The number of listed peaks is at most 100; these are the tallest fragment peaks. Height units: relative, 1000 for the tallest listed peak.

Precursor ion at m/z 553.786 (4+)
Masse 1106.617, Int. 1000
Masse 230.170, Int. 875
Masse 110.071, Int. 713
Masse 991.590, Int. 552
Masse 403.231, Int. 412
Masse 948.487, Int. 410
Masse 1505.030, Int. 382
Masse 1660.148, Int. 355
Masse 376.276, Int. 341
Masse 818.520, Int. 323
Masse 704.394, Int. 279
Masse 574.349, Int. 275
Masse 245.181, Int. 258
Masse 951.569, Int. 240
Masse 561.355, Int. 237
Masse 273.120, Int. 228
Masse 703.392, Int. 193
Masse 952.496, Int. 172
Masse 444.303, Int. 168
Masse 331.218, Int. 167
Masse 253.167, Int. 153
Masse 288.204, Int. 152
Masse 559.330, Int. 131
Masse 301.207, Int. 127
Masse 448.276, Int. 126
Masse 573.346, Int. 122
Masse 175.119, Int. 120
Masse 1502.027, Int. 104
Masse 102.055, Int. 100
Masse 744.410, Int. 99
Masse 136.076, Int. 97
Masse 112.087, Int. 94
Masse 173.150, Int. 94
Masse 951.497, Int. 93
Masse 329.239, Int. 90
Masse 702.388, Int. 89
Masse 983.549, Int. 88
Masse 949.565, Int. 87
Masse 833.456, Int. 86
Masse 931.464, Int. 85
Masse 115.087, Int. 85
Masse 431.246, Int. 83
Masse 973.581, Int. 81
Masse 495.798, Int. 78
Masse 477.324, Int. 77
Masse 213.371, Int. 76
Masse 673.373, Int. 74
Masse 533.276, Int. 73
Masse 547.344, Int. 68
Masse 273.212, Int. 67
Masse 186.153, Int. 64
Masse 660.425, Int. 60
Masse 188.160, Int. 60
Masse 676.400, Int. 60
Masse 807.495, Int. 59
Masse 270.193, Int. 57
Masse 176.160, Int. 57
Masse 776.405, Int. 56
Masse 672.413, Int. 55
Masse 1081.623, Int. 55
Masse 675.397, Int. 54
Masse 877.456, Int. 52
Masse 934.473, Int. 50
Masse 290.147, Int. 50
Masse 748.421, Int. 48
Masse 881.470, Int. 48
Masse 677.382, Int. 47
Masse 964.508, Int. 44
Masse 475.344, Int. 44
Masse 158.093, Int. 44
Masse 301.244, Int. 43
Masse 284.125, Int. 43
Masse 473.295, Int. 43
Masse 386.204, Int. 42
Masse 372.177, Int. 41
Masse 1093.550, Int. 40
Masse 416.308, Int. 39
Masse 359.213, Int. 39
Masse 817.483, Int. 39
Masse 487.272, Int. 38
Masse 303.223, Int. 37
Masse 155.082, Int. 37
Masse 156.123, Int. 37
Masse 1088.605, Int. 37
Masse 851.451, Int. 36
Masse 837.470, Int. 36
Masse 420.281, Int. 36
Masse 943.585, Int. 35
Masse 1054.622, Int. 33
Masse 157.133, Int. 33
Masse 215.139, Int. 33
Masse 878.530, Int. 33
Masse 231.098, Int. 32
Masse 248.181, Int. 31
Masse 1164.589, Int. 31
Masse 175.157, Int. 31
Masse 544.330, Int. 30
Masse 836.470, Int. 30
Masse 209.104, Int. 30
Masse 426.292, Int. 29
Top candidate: [TMT6plex]-NSIEAHM[Oxidation]EAVHADWK[TMT6plex]
Match confidence: 0.90
Modifications: a TMT 6/10/11-plex tag on the N-terminus, oxidation on M7 and a TMT 6/10/11-plex tag on K15
Chemical formula: C91[13C]8H152N24[15N]2O29S
Theoretical neutral mass: 2211.1148 Da
Share of listed intensity explained: 20%
Bonds covered: 8 of 14
What each peak is:
102.055,immonium E
110.071,immonium H
230.170,tag ion
376.276,y1
431.246,b2
544.330,b3
673.373,b4
677.382,y3
744.410,b5
748.421,y4
881.470,b6
964.508,b7-64
1093.550,b8-64
1164.589,b9-64

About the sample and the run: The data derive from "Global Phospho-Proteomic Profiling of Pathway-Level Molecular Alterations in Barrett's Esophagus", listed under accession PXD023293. The biological source of the sample is Homo sapiens. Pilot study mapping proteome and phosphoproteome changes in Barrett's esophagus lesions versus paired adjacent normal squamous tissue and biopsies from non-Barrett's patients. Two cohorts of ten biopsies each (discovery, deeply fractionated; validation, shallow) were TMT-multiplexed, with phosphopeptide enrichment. Sample details: material: esophageal biopsy; multiplexed: Barrett's esophagus, paired adjacent normal and non-Barrett's control biopsies. Cleavage enzyme: trypsin. Spectra were acquired on Q Exactive HF-X. Multiply charged fragments may be listed at their singly charged m/z, since the data were charge-deconvoluted.